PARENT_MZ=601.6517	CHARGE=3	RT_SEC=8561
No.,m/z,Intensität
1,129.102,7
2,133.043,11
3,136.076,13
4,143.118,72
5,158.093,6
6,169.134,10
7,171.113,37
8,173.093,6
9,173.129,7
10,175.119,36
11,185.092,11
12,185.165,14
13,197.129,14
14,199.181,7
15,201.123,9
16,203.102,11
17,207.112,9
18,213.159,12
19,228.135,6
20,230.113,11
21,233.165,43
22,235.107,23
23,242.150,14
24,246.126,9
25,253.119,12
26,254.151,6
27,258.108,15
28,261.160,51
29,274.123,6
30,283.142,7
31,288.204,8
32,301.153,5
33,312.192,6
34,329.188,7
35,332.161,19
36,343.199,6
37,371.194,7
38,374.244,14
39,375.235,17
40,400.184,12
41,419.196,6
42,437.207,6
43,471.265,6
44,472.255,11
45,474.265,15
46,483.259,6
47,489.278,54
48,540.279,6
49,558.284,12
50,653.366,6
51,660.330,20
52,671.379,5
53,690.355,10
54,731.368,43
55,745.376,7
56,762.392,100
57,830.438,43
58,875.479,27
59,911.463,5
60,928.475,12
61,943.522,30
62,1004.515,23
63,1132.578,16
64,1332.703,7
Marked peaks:
- 133.043: C(cam) immonium
- 143.118: a_2
- 158.093: y_1-NH3
- 171.113: b_2
- 173.093: internal AT
- 173.129: internal SL-CO
- 175.119: y_1
- 201.123: internal SL
- 228.135: internal IN
- 230.113: internal TQ
- 242.150: b_3
- 246.126: internal LC[+57.0215]-CO
- 258.108: internal QE
- 274.123: internal LC[+57.0215]
- 283.142: internal ATQ-H2O
- 288.204: y_2
- 301.153: internal ATQ
- 343.199: b_4
- 371.194: internal LQE
- 375.235: y_3
- 471.265: y_4-H2O
- 472.255: y_4-NH3
- 489.278: y_4
- 540.279: b_6-H2O
- 558.284: b_6
- 653.366: b_7-H2O
- 671.379: b_7
- 745.376: y_6-NH3
- 762.392: y_6
- 875.479: y_7
- 928.475: b_9
- 1004.515: y_8
- 1132.578: y_9
- 1332.703: y_11
Rank 1: AVATQSLQELC[+57.0215]INSIR
Posterior probability: 0.99
Other contenders: none in contention
Modifications: carbamidomethylation on C11 | Chemical formula: C75H131N23O26S | Calculated mass: 1801.9356 Da | Share of listed intensity explained: 55% | Cleavages seen: 13 of 15 | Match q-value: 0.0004
Probably mixed in: FLIVAADAVER, charge 2, m/z 602.34; its peaks: b_2 261.160, b_3 374.244, y_4 474.265, y_6 660.330, y_7 731.368, y_8 830.438, y_9 943.522

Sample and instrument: Sample organism: Phormidium sp. OSCR. Sample conditions: material: cell pellet; treatment: 13C-bicarbonate (2% 13C); setting: stirred photobioreactor, 16:8 h light:dark. The proteins were cleaved with trypsin. Which instrument and fragmentation? Q Exactive and HCD.